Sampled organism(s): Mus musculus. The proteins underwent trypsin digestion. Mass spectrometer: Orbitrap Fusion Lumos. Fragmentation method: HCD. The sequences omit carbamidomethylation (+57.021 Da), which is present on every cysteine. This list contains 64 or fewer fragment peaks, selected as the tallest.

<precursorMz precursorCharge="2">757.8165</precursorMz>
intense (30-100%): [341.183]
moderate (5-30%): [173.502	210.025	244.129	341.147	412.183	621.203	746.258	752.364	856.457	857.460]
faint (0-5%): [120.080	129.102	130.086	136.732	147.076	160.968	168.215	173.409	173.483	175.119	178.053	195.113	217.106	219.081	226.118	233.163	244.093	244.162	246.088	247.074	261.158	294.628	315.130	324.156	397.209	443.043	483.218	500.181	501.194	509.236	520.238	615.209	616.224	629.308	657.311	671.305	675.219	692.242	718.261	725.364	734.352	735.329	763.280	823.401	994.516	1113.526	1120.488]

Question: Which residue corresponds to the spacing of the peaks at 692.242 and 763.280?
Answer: Observed 71.038, residue mass 71.037, matched to alanine (A).

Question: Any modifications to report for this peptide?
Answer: None to report.

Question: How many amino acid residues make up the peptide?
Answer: Residue count: 14.

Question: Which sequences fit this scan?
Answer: DMMNEAAPQDAPPQ
Certainty: 0.99

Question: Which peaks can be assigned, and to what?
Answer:
* 147.076 = y1+
* 244.129 = y2+
* 341.183 = y3+
* 752.364 = y7+
* 823.401 = y8+
* 247.074 = b2+
* 621.203 = b5+
* 692.242 = b6+
* 763.280 = b7+
* 226.118 = y2-H2O+
* 324.156 = y3-NH3+
* 509.236 = y5-H2O+
* 734.352 = y7-H2O+
* 735.329 = y7-NH3+
* 1120.488 = y11-NH3+
* 675.219 = b6-NH3+
* 746.258 = b7-NH3+
* 219.081 = a2+
* 195.113 = internal PP
* 244.093 = internal NE
* 315.130 = internal NEA
* 341.147 = internal PQD
* 412.183 = internal APQD

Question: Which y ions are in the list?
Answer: y1, y2, y3, y7 and y8.

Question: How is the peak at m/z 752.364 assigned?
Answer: The signal at m/z 752.364 corresponds to y7+, namely the last 7 residues (PQDAPPQ), charge 1+.

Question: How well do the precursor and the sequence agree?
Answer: A theoretical m/z of 757.8161 puts the error at +0.5 ppm.